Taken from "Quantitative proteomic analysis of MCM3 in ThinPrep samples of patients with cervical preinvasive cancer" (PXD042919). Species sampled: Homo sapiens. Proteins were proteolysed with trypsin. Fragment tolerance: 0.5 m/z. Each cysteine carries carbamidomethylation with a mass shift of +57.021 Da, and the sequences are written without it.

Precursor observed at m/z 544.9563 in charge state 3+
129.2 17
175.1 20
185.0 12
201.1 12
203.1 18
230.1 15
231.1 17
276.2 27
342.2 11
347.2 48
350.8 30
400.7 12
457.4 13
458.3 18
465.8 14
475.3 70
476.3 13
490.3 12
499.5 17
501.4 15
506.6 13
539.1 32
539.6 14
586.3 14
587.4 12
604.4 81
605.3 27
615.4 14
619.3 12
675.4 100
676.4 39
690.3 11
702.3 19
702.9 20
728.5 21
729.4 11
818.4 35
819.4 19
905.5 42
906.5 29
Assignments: 175.1 is y1 | 230.1 is b2 | 276.2 is y2 | 347.2 is y3 | 400.7 is y7-H2O(2+) | 457.4 is y4-H2O | 458.3 is y4-NH3 or a4 | 475.3 is y4 | 476.3 is y4 isotope | 506.6 is b9-H2O(2+) | 539.1 is parent-H2O(3+) | 586.3 is y5-H2O | 604.4 is y5 | 605.3 is y5 isotope | 615.4 is b5 | 675.4 is y6 | 676.4 is y6 isotope | 702.3 is y12(2+) | 728.5 is b6 | 729.4 is b6 isotope | 818.4 is y7 | 819.4 is y7 isotope | 905.5 is y8 | 906.5 is y8 isotope
Call: TKKQELSE(me)AEQATR, probability 0.90
Calculated mass: 1631.8479 Da
Mass error: -0.5 ppm
Backbone bonds with an ion: 10 of 13
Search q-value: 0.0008
Taxon: Homo sapiens